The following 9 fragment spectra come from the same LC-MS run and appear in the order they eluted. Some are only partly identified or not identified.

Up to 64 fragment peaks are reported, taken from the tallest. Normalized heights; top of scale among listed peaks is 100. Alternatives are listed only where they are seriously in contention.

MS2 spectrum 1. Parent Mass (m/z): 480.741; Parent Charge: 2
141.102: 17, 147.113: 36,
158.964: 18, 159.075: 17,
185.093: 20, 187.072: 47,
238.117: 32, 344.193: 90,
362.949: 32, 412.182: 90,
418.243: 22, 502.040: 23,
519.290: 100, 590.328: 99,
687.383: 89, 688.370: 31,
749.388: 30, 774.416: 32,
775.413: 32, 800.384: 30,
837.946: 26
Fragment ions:
- 418.243: y4
- 519.290: y5 +T
- 590.328: y6 +A
- 687.383: y7 +P
- 344.193: y7++
- 774.416: y8 +S
- 187.072: b2 +GE
- 159.075: a2
- 185.093: internal SP
Ranked matches:
1) GESPATTAAR: 0.99

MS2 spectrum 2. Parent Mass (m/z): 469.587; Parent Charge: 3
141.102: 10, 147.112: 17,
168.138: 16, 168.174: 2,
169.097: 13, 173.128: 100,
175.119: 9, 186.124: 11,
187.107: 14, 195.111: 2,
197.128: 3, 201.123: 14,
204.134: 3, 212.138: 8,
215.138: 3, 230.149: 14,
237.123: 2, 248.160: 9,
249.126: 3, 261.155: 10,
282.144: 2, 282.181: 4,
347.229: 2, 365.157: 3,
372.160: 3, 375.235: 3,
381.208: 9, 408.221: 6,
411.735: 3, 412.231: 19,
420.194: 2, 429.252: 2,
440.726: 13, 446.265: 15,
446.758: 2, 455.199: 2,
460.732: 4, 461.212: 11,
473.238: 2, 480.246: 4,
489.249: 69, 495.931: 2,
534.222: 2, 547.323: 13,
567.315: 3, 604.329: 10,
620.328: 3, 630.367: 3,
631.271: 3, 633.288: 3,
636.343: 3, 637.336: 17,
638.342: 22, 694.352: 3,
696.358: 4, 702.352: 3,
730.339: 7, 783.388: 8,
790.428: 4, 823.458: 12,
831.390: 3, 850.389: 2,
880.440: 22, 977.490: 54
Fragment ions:
- 147.112: y1 +K
- 248.160: y2 +T
- 347.229: y3 +V
- 567.315: y5 +GY
- 696.358: y6 +E
- 783.388: y7 +S
- 880.440: y8 +P
- 440.726: y8++
- 977.490: y9 +P
- 489.249: y9++
- 201.123: b2 +TV
- 230.149: y2-H2O
- 480.246: y9-H2O++
- 173.128: a2
- 195.111: internal PP
- 282.144: internal PPS
- 534.222: internal PSEGY
- 631.271: internal PPSEGY
- 633.288: internal PSEGYV
Ranked matches:
1) TVTKPPSEGYVTK: 0.99

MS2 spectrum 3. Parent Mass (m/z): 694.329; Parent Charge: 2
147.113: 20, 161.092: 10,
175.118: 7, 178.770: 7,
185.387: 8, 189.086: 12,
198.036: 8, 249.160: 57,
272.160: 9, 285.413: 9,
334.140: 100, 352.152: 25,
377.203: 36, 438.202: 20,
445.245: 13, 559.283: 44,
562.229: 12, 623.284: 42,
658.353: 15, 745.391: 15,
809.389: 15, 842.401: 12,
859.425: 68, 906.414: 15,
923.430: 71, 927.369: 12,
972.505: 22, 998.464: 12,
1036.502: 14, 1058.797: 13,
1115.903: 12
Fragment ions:
- 147.113: y1 +K
- 438.202: y4 +GSM[Oxidation]
- 623.284: y6 +NA
- 809.389: y8 +SV
- 923.430: y9 +N
- 1036.502: y10 +I
- 189.086: b2 +TS
- 352.152: b3 +Y
- 445.245: y5-CH4SO
- 559.283: y6-CH4SO
- 658.353: y7-CH4SO
- 745.391: y8-CH4SO
- 859.425: y9-CH4SO
- 906.414: y9-NH3
- 334.140: b3-H2O
- 161.092: a2
Ranked matches:
1) TSYINSVNAGSM[Oxidation]K: 0.99

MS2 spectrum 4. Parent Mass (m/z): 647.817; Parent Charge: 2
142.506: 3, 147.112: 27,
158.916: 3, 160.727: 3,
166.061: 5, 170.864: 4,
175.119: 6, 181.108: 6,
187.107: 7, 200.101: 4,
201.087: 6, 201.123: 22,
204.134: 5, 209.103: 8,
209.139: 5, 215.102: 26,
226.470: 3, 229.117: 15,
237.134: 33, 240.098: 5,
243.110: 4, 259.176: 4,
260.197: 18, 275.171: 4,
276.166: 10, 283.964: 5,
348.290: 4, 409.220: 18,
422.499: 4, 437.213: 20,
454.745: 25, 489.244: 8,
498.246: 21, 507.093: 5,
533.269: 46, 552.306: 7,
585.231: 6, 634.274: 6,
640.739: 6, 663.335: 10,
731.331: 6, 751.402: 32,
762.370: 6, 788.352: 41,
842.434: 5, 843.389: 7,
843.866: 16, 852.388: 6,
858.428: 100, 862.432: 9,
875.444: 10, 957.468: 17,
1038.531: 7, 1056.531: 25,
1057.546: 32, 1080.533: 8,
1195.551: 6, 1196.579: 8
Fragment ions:
- 147.112: y1 +K
- 260.197: y2 +L
- 552.306: y4 +YE
- 751.402: y6 +AQ
- 1080.533: y9 +SNQ
- 1195.551: y10 +D
- 215.102: b2 +VD
- 663.335: y5-NH3
- 862.432: y7-NH3
- 187.107: a2
Ranked matches:
1) VDSNQAQYELK: 0.99

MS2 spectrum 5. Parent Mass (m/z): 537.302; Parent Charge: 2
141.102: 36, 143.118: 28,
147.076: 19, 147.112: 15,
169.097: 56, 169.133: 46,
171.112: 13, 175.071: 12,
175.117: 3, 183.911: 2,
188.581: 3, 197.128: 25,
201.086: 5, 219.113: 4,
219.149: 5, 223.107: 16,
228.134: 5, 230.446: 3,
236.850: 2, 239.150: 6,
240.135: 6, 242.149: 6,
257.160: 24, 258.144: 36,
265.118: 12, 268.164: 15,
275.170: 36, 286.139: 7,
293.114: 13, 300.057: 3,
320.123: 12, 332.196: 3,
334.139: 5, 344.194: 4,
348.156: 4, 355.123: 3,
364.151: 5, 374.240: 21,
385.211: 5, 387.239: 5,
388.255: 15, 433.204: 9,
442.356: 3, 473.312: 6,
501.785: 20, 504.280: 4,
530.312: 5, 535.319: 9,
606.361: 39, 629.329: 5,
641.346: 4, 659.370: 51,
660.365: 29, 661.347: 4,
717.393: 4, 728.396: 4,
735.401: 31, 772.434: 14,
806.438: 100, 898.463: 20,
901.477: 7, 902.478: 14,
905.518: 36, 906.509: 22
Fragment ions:
- 147.112: y1 +K
- 275.170: y2 +Q
- 374.240: y3 +V
- 473.312: y4 +V
- 659.370: y6 +GE
- 806.438: y7 +F
- 501.785: y9++ +PV
- 169.097: b2 +AP
- 268.164: b3 +V
- 257.160: y2-H2O
- 258.144: y2-NH3
- 141.102: a2
- 169.133: internal PV-CO
- 197.128: internal PV
- 228.134: internal VQ
- 286.139: internal GEV
- 334.139: internal FGE
- 344.194: internal PVF
- 433.204: internal VFGE
- 629.329: internal PVFGEV
Ranked matches:
1) APVFGEVVQK: 0.99

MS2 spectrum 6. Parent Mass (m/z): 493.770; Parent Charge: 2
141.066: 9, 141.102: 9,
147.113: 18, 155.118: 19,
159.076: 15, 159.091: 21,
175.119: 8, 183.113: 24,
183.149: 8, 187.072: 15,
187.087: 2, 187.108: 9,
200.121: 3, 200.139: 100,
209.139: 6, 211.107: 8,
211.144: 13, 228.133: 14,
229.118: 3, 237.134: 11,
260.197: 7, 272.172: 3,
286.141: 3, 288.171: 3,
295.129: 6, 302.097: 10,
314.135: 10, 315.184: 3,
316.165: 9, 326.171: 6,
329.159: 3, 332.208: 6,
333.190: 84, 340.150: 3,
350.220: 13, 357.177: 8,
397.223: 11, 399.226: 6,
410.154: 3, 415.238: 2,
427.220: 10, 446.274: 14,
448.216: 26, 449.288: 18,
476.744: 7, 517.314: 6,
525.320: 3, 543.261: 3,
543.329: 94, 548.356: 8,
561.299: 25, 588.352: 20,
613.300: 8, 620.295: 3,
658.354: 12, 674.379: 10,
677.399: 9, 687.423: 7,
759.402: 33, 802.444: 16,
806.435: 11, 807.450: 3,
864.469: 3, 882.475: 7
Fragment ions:
- 147.113: y1 +K
- 333.190: y2 +W
- 446.274: y3 +L
- 543.329: y4 +P
- 272.172: y4++
- 658.354: y5 +D
- 759.402: y6 +T
- 228.133: b2 +NL
- 315.184: y2-H2O
- 316.165: y2-NH3
- 525.320: y4-H2O
- 211.107: b2-NH3
- 200.139: a2
- 183.149: internal PL-CO
- 211.144: internal PL
- 314.135: internal TDP
- 326.171: internal DPL
- 397.223: internal PLW
- 427.220: internal LTDP
- 159.091: imm(W)
Ranked matches:
1) NLTDPLWK: 0.99
Apparently also in the isolation window: HVIVVEEIIDTGR (3+, m/z 493.94): y1 175.119, b2 237.134, b3 350.220, y4 448.216, b4 449.288, b5 548.356, y5 561.299, y6 674.379, b6 677.399, b7 806.435

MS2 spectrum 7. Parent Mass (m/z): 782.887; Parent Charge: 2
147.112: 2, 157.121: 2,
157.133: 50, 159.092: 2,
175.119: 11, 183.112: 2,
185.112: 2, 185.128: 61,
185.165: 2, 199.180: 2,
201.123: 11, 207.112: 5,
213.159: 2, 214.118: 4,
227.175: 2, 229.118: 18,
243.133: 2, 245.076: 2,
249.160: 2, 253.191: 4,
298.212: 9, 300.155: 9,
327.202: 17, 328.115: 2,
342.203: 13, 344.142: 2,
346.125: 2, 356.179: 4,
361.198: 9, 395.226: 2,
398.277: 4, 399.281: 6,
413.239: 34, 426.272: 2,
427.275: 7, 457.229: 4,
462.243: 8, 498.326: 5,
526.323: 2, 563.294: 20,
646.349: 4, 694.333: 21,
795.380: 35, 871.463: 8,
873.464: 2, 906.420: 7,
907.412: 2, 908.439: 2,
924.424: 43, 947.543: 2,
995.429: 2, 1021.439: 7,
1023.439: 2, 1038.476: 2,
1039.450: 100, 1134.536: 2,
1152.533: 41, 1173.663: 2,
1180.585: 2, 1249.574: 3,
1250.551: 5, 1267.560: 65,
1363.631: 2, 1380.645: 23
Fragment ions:
- 175.119: y1 +R
- 361.198: y2 +W
- 462.243: y3 +T
- 563.294: y4 +T
- 694.333: y5 +M
- 795.380: y6 +T
- 924.424: y7 +E
- 1039.450: y8 +D
- 1152.533: y9 +I
- 1267.560: y10 +D
- 1380.645: y11 +L
- 185.128: b2 +AL
- 298.212: b3 +L
- 413.239: b4 +D
- 526.323: b5 +I
- 906.420: y7-H2O
- 1021.439: y8-H2O
- 395.226: b4-H2O
- 157.133: a2
- 498.326: a5
- 199.180: internal LL-CO
- 201.123: internal LD-CO
- 227.175: internal LL
- 229.118: internal LD
- 245.076: internal DE
- 328.115: internal DET-H2O
- 342.203: internal LLD
- 344.142: internal DID
- 346.125: internal DET
- 457.229: internal LDID
- 159.092: imm(W)
Ranked matches:
1) ALLDIDETMTTWR: 0.99

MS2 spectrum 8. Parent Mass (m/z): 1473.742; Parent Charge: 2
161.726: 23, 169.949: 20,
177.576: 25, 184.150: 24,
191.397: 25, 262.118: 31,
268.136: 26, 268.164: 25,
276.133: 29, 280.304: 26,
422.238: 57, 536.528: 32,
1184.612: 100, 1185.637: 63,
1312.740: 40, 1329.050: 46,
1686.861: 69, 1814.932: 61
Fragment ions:
- 422.238: y3 +FQK
- 1184.612: y9
- 1312.740: y10 +K
- 1814.932: y15
- 268.164: b3-H2O
Ranked matches:
1) ATLNFEDELVEGSTQKPELFYLFQK: 0.60
2) another sequence or form: 0.40

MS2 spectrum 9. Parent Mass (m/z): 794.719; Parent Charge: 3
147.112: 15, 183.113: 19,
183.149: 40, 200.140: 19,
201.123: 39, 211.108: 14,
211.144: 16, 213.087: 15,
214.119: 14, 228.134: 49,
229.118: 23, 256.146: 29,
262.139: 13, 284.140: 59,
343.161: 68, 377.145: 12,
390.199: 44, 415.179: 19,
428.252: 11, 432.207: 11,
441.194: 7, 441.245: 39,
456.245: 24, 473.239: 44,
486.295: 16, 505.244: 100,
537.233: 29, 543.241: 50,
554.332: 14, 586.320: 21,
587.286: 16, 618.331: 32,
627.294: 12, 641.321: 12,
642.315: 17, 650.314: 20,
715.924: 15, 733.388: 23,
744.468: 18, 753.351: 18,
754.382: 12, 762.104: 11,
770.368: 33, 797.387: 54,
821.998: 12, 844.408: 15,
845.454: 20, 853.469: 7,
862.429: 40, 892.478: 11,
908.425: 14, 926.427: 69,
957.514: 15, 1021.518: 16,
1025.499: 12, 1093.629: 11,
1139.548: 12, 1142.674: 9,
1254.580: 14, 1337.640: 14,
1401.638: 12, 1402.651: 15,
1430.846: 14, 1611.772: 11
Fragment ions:
- 147.112: y1 +K
- 505.244: y4 +PNM[Oxidation]
- 618.331: y5 +I
- 845.454: y7 +NI
- 229.118: b2 +DI
- 343.161: b3 +N
- 456.245: b4 +I
- 587.286: b5 +M
- 441.245: y4-CH4SO
- 554.332: y5-CH4SO
- 211.108: b2-H2O
- 201.123: a2
- 428.252: a4
Ranked matches:
1) DINIMGSMLNDAYVNIIPNM[Oxidation]K: 0.90
Apparently also in the isolation window: LNPWMQPIFDNVEFLM[Oxidation]GADK (3+, m/z 794.38): b2 228.134, y2 262.139, y4 390.199, y5 537.233, y6 650.314, b6 770.368, y7 797.387, y8 926.427, y9 1025.499, y12 1401.638, y14 1611.772

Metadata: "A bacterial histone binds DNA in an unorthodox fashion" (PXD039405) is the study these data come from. The study tests whether the histone-fold protein Bd0055 is an abundant chromatin component in the predatory bacterium Bdellovibrio bacteriovorus. Label-free proteomics was done on whole cell extracts of attack-phase cells and on sucrose-gradient fractions (soluble top fraction versus nucleoid fraction) to measure protein abundance and nucleoid enrichment. This deposit holds whole cell extract runs and top-fraction runs, each in duplicate. Conditions of this sample: organism: Bdellovibrio bacteriovorus; material: cells; extract: whole cell extract; method: Q Exactive, HCD, 120 min gradient. The proteins had been digested by trypsin. Peptides were fragmented with HCD.